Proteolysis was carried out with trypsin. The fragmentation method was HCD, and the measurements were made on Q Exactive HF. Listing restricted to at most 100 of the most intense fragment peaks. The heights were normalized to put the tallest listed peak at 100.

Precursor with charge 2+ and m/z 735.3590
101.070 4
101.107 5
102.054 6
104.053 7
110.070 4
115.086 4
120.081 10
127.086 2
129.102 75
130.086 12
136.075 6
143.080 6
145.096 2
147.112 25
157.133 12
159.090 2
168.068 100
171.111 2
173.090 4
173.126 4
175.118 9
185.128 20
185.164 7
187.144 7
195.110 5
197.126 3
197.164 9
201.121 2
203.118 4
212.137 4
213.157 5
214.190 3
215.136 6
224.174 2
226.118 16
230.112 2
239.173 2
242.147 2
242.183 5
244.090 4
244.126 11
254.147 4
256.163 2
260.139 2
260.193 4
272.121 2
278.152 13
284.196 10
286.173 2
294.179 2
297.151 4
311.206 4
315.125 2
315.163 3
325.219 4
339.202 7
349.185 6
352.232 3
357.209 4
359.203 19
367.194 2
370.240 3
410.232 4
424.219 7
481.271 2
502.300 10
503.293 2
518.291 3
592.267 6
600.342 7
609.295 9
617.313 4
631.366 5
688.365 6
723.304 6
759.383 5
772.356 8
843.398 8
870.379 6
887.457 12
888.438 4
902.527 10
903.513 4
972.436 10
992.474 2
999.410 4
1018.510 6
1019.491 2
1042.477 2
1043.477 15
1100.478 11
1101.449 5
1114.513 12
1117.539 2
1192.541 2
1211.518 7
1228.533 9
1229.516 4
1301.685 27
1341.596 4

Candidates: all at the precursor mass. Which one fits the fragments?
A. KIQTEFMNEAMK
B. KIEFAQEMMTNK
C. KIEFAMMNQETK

A, i.e. KIQTEFMNEAMK.

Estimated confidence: firm, 99%
Interpreted peaks: y1 at 147.112, y2 at 278.152, y3 at 349.185, y5 at 592.267, y6 at 723.304, y7 at 870.379, y8 at 999.410, y9 at 1100.478, y10 at 1228.533, y11 at 1341.596, b2 at 242.183, b3 at 370.240, b5 at 600.342, b8 at 992.474, b10 at 1192.541, y1-18 at 129.102, y1-17 at 130.086, y2-18 at 260.139, y10-17 at 1211.518, b2-18 at 224.174, b3-18 at 352.232, a1 at 101.107, a2 at 214.190, int NEA at 315.125, imm Q at 101.070, imm E at 102.054, imm M at 104.053, imm F at 120.081